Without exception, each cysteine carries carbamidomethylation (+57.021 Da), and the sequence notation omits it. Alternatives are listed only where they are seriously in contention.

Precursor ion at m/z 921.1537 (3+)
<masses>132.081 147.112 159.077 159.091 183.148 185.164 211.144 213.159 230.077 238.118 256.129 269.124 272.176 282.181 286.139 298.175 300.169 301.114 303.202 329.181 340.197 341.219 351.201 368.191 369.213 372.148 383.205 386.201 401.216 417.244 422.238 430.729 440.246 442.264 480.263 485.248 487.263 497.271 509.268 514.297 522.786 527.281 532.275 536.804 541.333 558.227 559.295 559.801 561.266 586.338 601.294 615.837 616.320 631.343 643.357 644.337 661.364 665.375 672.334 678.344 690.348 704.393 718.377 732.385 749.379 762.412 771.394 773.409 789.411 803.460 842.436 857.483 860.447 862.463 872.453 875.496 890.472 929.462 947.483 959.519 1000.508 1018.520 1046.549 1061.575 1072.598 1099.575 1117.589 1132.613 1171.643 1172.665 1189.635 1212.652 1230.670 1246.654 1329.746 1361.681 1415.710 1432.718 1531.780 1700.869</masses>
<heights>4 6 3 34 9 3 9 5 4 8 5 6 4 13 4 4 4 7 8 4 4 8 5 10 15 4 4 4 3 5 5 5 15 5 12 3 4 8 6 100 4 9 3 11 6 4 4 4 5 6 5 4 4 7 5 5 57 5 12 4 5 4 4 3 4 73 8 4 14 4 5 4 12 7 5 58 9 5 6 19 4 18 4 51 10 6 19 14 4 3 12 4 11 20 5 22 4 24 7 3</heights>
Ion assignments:
y(1)	147.112
y(3)	303.202
y(4)	417.244
y(5)	514.297
y(6)	661.364
y(7)	762.412
y(8)	875.496
y(9)	1061.575
y(10)	1132.613
y(11)	1189.635
y(12)	1246.654
y(13)	1361.681
y(14)	1432.718
y(15)	1531.780
b(2)	159.077
b(3)	256.129
b(4)	369.213
b(5)	440.246
b(6)	527.281
b(7)	690.348
b(8)	789.411
b(10)	947.483
b(11)	1018.520
b(12)	1117.589
b(13)	1230.670
b(14)	1329.746
b(19)	1700.869
y(5)-17	497.271
y(6)-17	644.337
y(8)-18	857.483
b(3)-18	238.118
b(4)-18	351.201
b(5)-18	422.238
b(6)-18	509.268
b(7)-18	672.334
b(9)-18	872.453
b(10)-18	929.462
b(11)-18	1000.508
b(12)-18	1099.575
b(13)-18	1212.652
a(4)	341.219
int(PL-28)	183.148
int(VL-28)	185.164
int(PL)	211.144
int(VL)	213.159
int(DGG)	230.077
int(PNG)	269.124
int(WL-28)	272.176
int(PLA)	282.181
int(VAD)	286.139
int(SPL)	298.175
int(WL)	300.169
int(ADGG)	301.114
int(VTGA)	329.181
int(PNGV)	368.191
int(WLT-18)	383.205
int(WLT)	401.216
int(PLASY)	532.275
int(PLASYV)	631.343
imm(W)	159.091
Shortlist: {"ASPLASYVTGAVLVADGGAWLTFPNGVK": "99%"}
PTMs: none; Theoretical neutral mass: 2760.4487 Da; Error: -3.4 ppm; Share of listed intensity explained: 79%; Cleavages seen: 24 of 27; Neutral mass: 2760.439 Da

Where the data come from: Source species: Homo sapiens. Which fragmentation method? HCD.